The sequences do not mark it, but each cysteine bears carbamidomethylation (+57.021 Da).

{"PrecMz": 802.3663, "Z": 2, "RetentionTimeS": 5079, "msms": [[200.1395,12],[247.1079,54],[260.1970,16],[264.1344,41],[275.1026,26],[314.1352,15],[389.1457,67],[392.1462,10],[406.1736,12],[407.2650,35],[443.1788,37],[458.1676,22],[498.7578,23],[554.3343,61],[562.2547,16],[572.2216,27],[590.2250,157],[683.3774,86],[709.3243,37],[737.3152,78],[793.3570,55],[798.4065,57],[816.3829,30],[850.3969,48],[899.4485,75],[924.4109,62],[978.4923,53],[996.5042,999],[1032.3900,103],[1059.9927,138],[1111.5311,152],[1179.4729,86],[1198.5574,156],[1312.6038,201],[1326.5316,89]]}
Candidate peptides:
1. QYNSDPTDEFFLK: 99%
Modifications: none; Error: -1.3 ppm; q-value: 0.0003; Observed mass: 1602.718 Da; Order not fixed by the main ion series: Q1-Y2, L12-K13
Ions assigned: y8 = 996.5042; y11 = 1312.6038; b5-H2O = 590.2250; y10 = 1198.5574; y9 = 1111.5311; b9-H2O = 1032.3900; b11-H2O = 1326.5316; y5 = 683.3774; int. PTDEFF = 737.3152; y7 = 899.4485; b3-NH3 = 389.1457; y4 = 554.3343; y6 = 798.4065; prec-H2O++ = 793.3570; y8-H2O = 978.4923; a2 = 264.1344; int. PTDE = 443.1788; y3 = 407.2650; b2-NH3 = 275.1026; y8++ = 498.7578; y2 = 260.1970; int. DPT = 314.1352; b3 = 406.1736; int. DEF = 392.1462

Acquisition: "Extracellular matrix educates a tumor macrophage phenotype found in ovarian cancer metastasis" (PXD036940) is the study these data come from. Sample species: Homo sapiens. Recorded for this sample: clinical group: ovarian cancer metastasis; extract: ECM enrichment, urea solubilization, trypsin digest. Digestion: trypsin. Source instrument: Q Exactive.